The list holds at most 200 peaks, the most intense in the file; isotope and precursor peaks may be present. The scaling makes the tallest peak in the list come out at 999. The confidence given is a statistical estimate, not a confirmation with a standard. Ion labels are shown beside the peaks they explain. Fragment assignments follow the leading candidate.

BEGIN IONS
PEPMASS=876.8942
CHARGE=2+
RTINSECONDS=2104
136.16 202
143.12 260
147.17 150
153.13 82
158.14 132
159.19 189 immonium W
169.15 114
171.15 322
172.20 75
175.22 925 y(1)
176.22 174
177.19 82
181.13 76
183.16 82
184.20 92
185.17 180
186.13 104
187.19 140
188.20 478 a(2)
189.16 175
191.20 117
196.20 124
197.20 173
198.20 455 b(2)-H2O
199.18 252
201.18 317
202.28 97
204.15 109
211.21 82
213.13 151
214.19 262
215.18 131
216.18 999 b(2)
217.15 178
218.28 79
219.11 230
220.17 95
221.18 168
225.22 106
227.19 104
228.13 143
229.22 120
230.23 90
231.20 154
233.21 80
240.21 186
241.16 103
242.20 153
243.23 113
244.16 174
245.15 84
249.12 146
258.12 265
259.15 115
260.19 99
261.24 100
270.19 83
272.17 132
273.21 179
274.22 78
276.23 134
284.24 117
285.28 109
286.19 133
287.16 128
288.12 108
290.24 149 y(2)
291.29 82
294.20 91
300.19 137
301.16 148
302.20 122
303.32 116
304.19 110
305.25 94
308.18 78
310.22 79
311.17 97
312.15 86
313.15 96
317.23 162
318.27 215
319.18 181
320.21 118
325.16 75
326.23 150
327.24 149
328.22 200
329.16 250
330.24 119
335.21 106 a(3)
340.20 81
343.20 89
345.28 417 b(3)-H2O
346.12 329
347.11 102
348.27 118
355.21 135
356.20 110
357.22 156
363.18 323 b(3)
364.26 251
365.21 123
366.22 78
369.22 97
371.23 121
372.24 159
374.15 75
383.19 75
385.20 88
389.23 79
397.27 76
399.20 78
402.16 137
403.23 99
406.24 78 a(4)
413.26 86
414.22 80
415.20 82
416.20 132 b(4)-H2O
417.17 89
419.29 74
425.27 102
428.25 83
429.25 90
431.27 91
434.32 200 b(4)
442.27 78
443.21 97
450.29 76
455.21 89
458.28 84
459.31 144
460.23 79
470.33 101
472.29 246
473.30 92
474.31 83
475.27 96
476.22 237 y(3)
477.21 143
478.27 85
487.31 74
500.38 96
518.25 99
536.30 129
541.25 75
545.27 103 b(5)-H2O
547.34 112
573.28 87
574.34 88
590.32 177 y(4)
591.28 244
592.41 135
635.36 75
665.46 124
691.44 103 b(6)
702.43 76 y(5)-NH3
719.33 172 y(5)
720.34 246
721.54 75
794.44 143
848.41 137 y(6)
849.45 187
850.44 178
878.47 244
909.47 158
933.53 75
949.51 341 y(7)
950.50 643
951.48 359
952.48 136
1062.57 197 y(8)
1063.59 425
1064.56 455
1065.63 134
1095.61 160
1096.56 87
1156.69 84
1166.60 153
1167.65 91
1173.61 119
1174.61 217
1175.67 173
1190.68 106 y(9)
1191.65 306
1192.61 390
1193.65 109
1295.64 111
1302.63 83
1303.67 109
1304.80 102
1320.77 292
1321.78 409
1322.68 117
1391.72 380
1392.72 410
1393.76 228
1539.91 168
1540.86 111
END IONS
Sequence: NTFAEQLTEENWDR
Posterior probability: 99%
Close rivals: none
Modifications: none
Chemical formula: C75H109N21O28
Precursor mass error: -0.7 ppm
Explained intensity: 19%
Protein match: Thioredoxin-related transmembrane protein 1 (LOC414042, A0A7M7KZW4)
Species: Apis mellifera
Observed mass: 1751.774 Da
Stretches of unproven order: N1-T2

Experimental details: The sample derives from Apis mellifera. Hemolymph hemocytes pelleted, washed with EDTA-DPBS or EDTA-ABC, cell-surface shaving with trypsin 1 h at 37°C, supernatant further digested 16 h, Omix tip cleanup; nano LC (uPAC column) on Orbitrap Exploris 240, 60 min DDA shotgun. The sample: material: hemocytes; extract: cell-surface tryptic shaving peptides. The protease here was trypsin. These are HCD spectra acquired on Orbitrap Exploris 240. Fragment tolerance: 0.5 m/z.